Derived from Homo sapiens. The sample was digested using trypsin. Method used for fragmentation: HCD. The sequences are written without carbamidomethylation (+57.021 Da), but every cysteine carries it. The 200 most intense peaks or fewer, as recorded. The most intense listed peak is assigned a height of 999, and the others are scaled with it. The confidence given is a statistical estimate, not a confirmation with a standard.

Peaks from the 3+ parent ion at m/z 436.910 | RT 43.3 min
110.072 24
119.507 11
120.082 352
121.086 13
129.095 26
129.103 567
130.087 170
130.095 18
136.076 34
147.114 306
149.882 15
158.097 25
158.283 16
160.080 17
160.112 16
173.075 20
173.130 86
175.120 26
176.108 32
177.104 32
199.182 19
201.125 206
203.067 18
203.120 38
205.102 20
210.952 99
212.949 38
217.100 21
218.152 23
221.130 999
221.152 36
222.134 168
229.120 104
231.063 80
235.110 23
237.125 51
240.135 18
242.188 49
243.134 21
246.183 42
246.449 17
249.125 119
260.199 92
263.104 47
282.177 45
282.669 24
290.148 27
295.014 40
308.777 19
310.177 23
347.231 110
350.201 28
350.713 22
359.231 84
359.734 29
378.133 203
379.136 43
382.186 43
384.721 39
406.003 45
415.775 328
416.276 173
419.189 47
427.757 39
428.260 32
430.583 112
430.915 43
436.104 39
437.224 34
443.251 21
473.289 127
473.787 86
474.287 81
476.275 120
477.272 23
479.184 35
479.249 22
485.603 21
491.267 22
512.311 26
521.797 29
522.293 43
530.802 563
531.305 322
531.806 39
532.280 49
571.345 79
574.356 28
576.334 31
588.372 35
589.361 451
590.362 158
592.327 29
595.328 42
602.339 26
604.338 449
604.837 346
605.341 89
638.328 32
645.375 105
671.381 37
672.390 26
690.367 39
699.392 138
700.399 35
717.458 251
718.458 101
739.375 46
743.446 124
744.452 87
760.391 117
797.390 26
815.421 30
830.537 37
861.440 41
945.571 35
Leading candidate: TFDDLKIQ(deam)TVK, firm, 99%
Calculated mass: 1307.6973 Da; Explained intensity: 75%; Backbone bonds with an ion: 10 of 10; Protein match: Oxidized low-density lipoprotein receptor 1 (OLR1, P78380); Position in protein: 2-12
Ion assignments: 221.130 = a2 | 129.103 = y1-H2O | 530.802 = y9++ | 589.361 = y5 | 604.338 = y10++ | 120.082 = immonium F | 604.837 = y10++ isotope | 415.775 = y7++ | 531.305 = y9++ isotope | 147.114 = y1 | 717.458 = y6 | 201.125 = internal TV | 378.133 = internal FDD | 416.276 = y7++ isotope | 130.087 = y1-NH3 | 222.134 = a2 isotope | 590.362 = y5 isotope | 473.289 = y8++ | 476.275 = y4 | 249.125 = b2 | 347.231 = y3 | 229.120 = internal DL | 718.458 = y6 isotope | 605.341 = y10++ 2nd isotope | 173.130 = internal TV-CO | 473.787 = y8++ isotope | 359.231 = y6++ | 474.287 = y8++ 2nd isotope | 231.063 = internal DD | 571.345 = y5-H2O | 242.188 = internal LK | 263.104 = internal FD | 379.136 = internal FDD isotope | 522.293 = y9-NH3++ | 595.328 = y10-H2O++ | 246.183 = y2 | 531.806 = y9++ 2nd isotope | 830.537 = y7 | 479.184 = b4 | 945.571 = y8 | 359.734 = y6++ isotope | 521.797 = y9-H2O++ | 235.110 = internal FD-CO | 243.134 = internal IQ(deam) | 443.251 = internal IQ(deam)TV | 203.067 = internal DD-CO | 121.086 = immonium F isotope